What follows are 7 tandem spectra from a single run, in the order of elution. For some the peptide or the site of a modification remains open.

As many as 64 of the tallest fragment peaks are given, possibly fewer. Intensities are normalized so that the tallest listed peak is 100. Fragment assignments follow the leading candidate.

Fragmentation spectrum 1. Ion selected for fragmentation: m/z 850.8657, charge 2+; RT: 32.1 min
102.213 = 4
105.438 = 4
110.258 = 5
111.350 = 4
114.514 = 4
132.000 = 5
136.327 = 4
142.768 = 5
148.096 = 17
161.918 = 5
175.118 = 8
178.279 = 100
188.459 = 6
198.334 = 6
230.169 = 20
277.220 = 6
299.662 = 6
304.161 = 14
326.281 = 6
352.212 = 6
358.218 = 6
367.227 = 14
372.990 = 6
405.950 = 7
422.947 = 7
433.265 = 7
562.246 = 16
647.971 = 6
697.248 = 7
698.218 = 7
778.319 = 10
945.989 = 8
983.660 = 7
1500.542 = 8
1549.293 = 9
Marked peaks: 175.118 is y1; 304.161 is y2; 562.246 is y4; 778.319 is y6; 367.227 is b1; 230.169 is intact tag
Peptide call: [+229.1629]-HYYDDTDEEER
Match confidence: 99%
Other candidates: none found
PTMs: a TMT 6/10/11-plex tag on the N-terminus
Monoisotopic mass: 1699.7165 Da
Mass error: +0.2 ppm
Order not fixed by the main ion series: Y2-D5, T6-D7

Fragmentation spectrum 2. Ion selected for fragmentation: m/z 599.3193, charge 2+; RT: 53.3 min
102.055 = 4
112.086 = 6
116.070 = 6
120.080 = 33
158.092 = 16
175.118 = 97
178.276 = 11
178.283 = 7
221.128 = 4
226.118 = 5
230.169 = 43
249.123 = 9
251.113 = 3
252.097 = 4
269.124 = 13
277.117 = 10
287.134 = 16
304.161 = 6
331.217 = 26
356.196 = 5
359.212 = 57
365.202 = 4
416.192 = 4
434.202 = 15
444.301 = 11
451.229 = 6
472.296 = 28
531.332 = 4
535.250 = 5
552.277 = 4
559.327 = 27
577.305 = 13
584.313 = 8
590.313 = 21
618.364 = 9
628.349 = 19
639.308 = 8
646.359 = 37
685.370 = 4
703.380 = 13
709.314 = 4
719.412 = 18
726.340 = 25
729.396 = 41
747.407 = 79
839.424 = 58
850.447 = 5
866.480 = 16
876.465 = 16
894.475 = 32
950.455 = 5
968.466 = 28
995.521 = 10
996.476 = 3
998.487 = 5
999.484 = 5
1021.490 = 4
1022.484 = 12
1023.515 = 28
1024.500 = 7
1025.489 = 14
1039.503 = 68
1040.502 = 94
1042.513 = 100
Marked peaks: 175.118 is y1; 304.161 is y2; 451.229 is y3; 552.277 is y4; 639.308 is y5; 726.340 is y6; 839.424 is y7; 359.212 is b1; 472.296 is b2; 559.327 is b3; 646.359 is b4; 747.407 is b5; 894.475 is b6; 1023.515 is b7; 158.092 is y1-NH3; 287.134 is y2-NH3; 434.202 is y3-NH3; 535.250 is y4-NH3; 709.314 is y6-NH3; 628.349 is b4-H2O; 729.396 is b5-H2O; 876.465 is b6-H2O; 331.217 is a1; 444.301 is a2; 531.332 is a3; 618.364 is a4; 719.412 is a5; 866.480 is a6; 995.521 is a7; 590.313 is precursor-H2O++; 221.128 is int. TF-CO; 249.123 is int. TF; 277.117 is int. FE; 102.055 is immonium E; 112.086 is immonium R-NH3; 120.080 is immonium F; 230.169 is intact tag
Peptide call: [+229.1629]-EISSTFER
Match confidence: 99%
Other candidates: none found
PTMs: a TMT 6/10/11-plex tag on the N-terminus
Monoisotopic mass: 1196.6240 Da
Mass error: +0.0 ppm
Order not fixed by the main ion series: none

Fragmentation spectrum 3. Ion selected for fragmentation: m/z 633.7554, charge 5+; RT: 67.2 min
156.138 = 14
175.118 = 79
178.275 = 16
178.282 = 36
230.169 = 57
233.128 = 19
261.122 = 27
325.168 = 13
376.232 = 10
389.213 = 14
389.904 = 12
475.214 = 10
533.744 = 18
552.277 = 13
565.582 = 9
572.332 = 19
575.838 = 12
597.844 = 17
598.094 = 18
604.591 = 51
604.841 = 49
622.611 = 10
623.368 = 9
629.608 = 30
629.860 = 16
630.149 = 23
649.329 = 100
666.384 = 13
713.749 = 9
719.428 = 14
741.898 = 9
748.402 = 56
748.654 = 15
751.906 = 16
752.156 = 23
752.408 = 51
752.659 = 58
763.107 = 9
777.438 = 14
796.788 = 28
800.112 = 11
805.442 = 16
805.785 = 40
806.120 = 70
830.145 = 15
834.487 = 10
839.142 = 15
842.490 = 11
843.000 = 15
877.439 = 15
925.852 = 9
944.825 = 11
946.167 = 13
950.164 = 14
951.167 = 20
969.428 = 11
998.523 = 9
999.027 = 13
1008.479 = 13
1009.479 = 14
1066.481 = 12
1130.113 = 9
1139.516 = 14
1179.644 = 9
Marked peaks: 175.118 is y1; 389.213 is y3; 552.277 is y4; 649.329 is y5; 325.168 is y5++; 748.402 is y6; 877.439 is y7; 1008.479 is y8; 1139.516 is y9; 998.523 is y15++; 389.904 is b6+++; 777.438 is b10++; 805.785 is b15+++; 575.838 is b6-NH3++; 475.214 is int. PYVD; 230.169 is intact tag; 806.120 is b15+++ iso1; 999.027 is y15++ iso1; 1009.479 is y8 iso1
Peptide call: [+229.1629]-THEK[+229.1629]GRPSTTLK[+229.1629]MMEVPYVDR with an M+2 precursor
Match confidence: 99%
Other candidates: none found
PTMs: a TMT 6/10/11-plex tag on the N-terminus, a TMT 6/10/11-plex tag on K4 and a TMT 6/10/11-plex tag on K12
Monoisotopic mass: 3161.7298 Da
Order not fixed by the main ion series: T1-R6, P7-T10, L11-K12, V19-D20

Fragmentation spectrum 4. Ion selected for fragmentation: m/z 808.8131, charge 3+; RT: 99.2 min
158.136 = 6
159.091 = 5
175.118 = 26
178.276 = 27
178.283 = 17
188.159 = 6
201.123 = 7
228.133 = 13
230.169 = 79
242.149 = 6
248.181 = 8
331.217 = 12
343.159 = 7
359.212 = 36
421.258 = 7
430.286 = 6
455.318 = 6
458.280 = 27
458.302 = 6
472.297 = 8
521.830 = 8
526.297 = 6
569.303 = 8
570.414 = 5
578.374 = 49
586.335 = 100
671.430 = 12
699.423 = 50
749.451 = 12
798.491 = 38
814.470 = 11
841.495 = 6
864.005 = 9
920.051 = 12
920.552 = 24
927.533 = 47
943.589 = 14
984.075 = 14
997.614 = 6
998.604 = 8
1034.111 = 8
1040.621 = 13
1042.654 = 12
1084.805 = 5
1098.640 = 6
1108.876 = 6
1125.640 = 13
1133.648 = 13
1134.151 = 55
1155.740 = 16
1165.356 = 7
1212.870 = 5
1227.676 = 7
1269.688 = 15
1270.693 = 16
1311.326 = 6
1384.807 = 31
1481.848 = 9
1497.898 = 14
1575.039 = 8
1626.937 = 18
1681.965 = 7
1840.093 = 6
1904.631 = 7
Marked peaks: 175.118 is y1; 943.589 is y7; 472.297 is y7++; 1042.654 is y8; 521.830 is y8++; 1155.740 is y9; 578.374 is y9++; 1384.807 is y12; 1497.898 is y13; 749.451 is y13++; 1626.937 is y14; 984.075 is y17++; 359.212 is b1; 458.280 is b2; 586.335 is b3; 699.423 is b4; 798.491 is b5; 927.533 is b6; 1040.621 is b7; 1269.688 is b10; 1481.848 is b12; 920.051 is b13++; 331.217 is a1; 430.286 is a2; 671.430 is a4; 201.123 is int. SL; 228.133 is int. VQ; 242.149 is int. QL; 343.159 is int. LGGD; 455.318 is int. K[+229.1629]P; 570.414 is int. LVK[+229.1629]; 230.169 is intact tag; 920.552 is b13++ iso1; 1270.693 is b10 iso1
Peptide call: [+229.1629]-EVQLVELGGDLVK[+229.1629]PGGSLR
Match confidence: 75%
Other candidates: none found

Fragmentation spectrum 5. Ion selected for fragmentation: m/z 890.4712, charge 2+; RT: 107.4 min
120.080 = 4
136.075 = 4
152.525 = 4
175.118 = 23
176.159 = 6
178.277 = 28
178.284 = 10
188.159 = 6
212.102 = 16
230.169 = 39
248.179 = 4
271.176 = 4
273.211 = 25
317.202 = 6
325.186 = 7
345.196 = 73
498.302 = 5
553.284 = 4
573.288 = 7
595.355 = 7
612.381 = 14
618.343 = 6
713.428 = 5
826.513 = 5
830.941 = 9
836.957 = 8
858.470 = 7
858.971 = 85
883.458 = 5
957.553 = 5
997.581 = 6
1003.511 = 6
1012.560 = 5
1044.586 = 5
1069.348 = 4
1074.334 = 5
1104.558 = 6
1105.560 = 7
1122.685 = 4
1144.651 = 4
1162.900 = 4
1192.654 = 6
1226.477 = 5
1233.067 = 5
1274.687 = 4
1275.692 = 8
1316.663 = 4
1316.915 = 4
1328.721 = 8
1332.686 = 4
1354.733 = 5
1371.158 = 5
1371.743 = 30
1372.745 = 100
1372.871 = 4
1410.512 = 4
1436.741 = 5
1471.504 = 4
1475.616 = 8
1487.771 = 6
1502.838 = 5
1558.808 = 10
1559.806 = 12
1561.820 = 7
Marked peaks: 175.118 is y1; 612.381 is y5; 713.428 is y6; 826.513 is y7; 957.553 is y8; 1044.586 is y9; 345.196 is b1; 271.176 is y2-NH3; 498.302 is y4-NH3; 595.355 is y5-NH3; 1274.687 is y11-CH4SO; 1371.743 is y12-CH4SO; 1003.511 is b7-CH4SO; 1104.558 is b8-CH4SO; 317.202 is a1; 858.470 is precursor-CH4SO++; 325.186 is int. PNI; 120.080 is immonium F; 230.169 is intact tag; 1105.560 is b8-CH4SO iso1
Peptide call: [+229.1629]-DPM[+15.9949]FSMITPNILR
Match confidence: 95%
Other candidates: [+229.1629]-DPMFSM[+15.9949]ITPNILR, probability 5%
PTMs: a TMT 6/10/11-plex tag on the N-terminus and oxidation on M3
Monoisotopic mass: 1778.9262 Da
Mass error: +0.9 ppm
Order not fixed by the main ion series: P2-F4, P9-L12

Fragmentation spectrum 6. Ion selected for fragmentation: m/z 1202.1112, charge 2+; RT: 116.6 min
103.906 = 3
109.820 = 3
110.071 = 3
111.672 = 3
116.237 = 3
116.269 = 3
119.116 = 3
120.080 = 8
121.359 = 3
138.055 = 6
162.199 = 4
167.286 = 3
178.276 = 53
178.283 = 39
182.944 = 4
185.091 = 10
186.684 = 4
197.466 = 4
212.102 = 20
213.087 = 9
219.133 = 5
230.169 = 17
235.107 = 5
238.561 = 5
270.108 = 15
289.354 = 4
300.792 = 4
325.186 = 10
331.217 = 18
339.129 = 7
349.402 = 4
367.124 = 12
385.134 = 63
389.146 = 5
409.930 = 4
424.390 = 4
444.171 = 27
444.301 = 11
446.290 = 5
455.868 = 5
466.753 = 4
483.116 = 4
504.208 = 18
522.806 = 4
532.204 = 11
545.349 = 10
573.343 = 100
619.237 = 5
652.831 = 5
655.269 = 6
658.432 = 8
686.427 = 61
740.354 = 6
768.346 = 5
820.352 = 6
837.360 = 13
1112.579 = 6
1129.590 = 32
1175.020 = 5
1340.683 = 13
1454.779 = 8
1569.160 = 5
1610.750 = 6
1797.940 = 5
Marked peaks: 219.133 is y2; 837.360 is y8; 331.217 is b1; 444.301 is b2; 573.343 is b3; 686.427 is b4; 1129.590 is b9; 1340.683 is b11; 545.349 is a3; 658.432 is a4; 270.108 is int. PDG; 325.186 is int. PNI; 385.134 is int. PDGD; 444.171 is int. PGSSD; 532.204 is int. PDGDF; 619.237 is int. PDGDFS; 120.080 is immonium F; 230.169 is intact tag
Peptide call: [+229.1629]-TLEIPGSSDPNIIPDGDFSSL
Match confidence: 85%
Other candidates: none found
PTMs: a TMT 6/10/11-plex tag on the N-terminus
Monoisotopic mass: 2402.2056 Da
Mass error: +0.9 ppm
Order not fixed by the main ion series: P5-D9, P10-N11, P14-S19, S20-L21

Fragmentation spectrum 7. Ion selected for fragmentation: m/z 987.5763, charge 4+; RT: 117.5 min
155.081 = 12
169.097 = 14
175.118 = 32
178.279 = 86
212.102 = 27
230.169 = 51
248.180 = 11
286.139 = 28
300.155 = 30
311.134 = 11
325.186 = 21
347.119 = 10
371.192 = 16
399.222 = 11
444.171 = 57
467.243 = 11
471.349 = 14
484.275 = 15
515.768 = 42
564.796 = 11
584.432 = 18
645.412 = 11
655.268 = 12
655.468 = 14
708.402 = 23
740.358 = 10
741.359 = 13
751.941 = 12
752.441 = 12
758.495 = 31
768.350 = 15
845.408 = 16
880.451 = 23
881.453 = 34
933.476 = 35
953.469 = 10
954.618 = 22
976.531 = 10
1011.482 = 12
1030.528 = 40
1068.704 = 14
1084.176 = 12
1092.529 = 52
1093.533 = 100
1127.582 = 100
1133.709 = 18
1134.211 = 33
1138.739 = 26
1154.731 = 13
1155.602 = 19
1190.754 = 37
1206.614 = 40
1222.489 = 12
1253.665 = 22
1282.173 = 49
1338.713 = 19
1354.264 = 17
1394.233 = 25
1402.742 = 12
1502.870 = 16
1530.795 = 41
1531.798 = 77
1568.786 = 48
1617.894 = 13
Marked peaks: 175.118 is y1; 933.476 is y8; 467.243 is y8++; 1030.528 is y9; 515.768 is y9++; 1127.582 is y10; 1568.786 is y14; 300.155 is b3; 371.192 is b4; 484.275 is b5; 954.618 is b7; 1154.731 is b9; 1084.176 is b17++; 1133.709 is b18++; 286.139 is int. VAD; 584.432 is int. LLK[+229.1629]; 645.412 is int. K[+229.1629]LSS; 655.468 is int. ALLK[+229.1629]; 230.169 is intact tag; 1134.211 is b18++ iso1
Peptide call: ADIALLK[+229.1629]LSSPAVITSK[+229.1629]VIPAC[+57.0215]LPPPNYVVADR
Match confidence: 90%
Other candidates: none found
PTMs: a TMT 6/10/11-plex tag on K7, a TMT 6/10/11-plex tag on K17 and carbamidomethylation on C22
Monoisotopic mass: 3946.2735 Da
Mass error: +0.7 ppm
Order not fixed by the main ion series: A1-I3, L6-K7, L8-S9, S10-K17, P20-L23, P26-D32

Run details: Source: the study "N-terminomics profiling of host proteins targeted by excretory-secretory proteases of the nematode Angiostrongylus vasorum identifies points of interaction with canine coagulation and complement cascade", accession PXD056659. Species in the dataset: Canis lupus familiaris and Angiostrongylus vasorum. The study asks which canine blood proteins are cleaved by excretory/secretory proteins (ESP, containing proteases) of the nematode Angiostrongylus vasorum. Plasma and serum from 5 healthy dogs were incubated with ESP or PBS. N-terminal peptides were enriched by TAILS with TMT10plex labelling, so each run holds all 10 samples of one material, injected in technical triplicate. ProteoMiner enrichment, reduction/alkylation, TMT10plex N-terminal labelling, pooling, trypsin digestion, HPG-ALD polymer negative selection (TAILS), C18 cleanup; nanoLC C18 Orbitrap Fusion Lumos DDA, HCD, positive mode. Conditions of this sample: material: plasma (citrate); health: healthy; tmt channels: Angiostrongylus vasorum ESP-treated and PBS control, 5 dogs each; extract: post-polymer N-terminal peptides (TAILS). Digested with trypsin. Precursors were fragmented using HCD; instrument: Orbitrap Fusion Lumos.